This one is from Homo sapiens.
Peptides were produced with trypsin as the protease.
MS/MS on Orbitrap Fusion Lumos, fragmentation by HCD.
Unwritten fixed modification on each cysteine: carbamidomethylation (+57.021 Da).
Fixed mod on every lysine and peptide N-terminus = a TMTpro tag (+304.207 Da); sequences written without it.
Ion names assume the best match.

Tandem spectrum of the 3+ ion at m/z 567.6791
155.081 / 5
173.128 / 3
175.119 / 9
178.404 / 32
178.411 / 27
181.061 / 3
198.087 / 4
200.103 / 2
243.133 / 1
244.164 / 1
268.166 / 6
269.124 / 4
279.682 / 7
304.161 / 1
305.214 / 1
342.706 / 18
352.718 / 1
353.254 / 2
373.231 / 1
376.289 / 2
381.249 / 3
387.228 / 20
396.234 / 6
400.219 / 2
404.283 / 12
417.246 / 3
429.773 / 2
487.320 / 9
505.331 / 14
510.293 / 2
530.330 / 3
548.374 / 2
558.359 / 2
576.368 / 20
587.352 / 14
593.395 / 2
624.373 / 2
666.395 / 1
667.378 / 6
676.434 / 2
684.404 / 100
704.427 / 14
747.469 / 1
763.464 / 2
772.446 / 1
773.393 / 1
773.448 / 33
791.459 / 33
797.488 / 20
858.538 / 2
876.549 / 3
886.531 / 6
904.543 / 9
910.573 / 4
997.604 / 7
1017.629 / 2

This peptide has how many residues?
The peptide is 13 residues long.

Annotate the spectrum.
175.119: y_1, 304.161: y_2, 417.246: y_3, 530.330: y_4, 587.352: y_5, 684.404: y_6, 342.706: y_6 2+, 797.488: y_7, 910.573: y_8, 997.604: y_9, 404.283: b_1, 505.331: b_2, 576.368: b_3, 704.427: b_4, 791.459: b_5, 904.543: b_6, 1017.629: b_7, 400.219: y_3-NH3, 666.395: y_6-H2O, 667.378: y_6-NH3, 487.320: b_2-H2O, 558.359: b_3-H2O, 773.448: b_5-H2O, 886.531: b_6-H2O, 376.289: a_1, 548.374: a_3, 676.434: a_4, 763.464: a_5, 876.549: a_6, 155.081: internal PG, 200.103: internal AQ, 243.133: internal LE, 268.166: internal IPG, 381.249: internal IIPG, 510.293: internal PGILE, 305.214: tag ion

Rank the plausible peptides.
VTAQSIIPGILER 99%

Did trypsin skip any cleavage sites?
Zero.